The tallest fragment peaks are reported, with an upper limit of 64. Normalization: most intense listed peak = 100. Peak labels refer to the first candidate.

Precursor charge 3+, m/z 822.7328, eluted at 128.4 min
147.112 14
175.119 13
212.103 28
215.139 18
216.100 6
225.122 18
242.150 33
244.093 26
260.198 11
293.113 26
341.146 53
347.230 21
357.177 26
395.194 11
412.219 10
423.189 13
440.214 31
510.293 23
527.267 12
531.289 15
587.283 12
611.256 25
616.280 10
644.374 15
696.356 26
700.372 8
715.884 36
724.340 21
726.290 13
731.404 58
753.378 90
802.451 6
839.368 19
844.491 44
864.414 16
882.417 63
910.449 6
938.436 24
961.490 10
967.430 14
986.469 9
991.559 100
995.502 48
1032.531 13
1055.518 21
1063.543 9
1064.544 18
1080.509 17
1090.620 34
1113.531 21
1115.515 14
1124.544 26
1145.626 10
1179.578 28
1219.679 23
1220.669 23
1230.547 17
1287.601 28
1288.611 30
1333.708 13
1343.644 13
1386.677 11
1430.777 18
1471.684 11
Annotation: 147.112 y1, 225.122 b2-NH3, 242.150 b2, 244.093 internal-EGG, 260.198 y2, 341.146 internal-QDP, 347.230 y3, 357.177 b3, 510.293 y4, 611.256 internal-PFGH[Carbamidomethyl]D, 696.356 y6, 724.340 internal-PFGH[Carbamidomethyl]DL, 753.378 y7, 864.414 y8-H2O, 882.417 y8, 967.430 b8, 995.502 y9, 1055.518 y18++, 1080.509 b9, 1124.544 y10, 1179.578 b10, 1287.601 y11, 1288.611 y11 isotope, 1386.677 y12, 1471.684 b12
Interpretation: LQDPFGH[Carbamidomethyl]DLVYELEGGEYSLK
Estimated probability: 60%
Close rivals: LQDPFGHD[Carbamidomethyl]LVYELEGGEYSLK 10%
The peaks do not settle the modification site.

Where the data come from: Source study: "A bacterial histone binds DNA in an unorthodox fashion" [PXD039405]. The enzyme used for digestion was trypsin. The spectra were recorded with HCD fragmentation.